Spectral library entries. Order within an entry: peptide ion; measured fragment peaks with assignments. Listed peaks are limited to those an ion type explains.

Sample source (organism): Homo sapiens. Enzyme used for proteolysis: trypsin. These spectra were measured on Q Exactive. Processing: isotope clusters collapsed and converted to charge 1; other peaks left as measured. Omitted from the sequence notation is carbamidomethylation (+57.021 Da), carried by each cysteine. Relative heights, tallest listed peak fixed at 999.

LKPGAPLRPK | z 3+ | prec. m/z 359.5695
225.158	14	b_2-NH3
226.119	263	int. PGA
226.155	20	y_2-H2O
244.166	31	y_2
367.246	108	int. PLR
400.267	25	y_3
482.310	118	y_9 2+
496.320	17	y_4-NH3
513.352	61	y_4
593.382	23	y_5-NH3
610.404	999	y_5
681.442	172	y_6
721.441	39	y_7-NH3
738.460	979	y_7
835.515	126	y_8
Confidence in the match: 0.99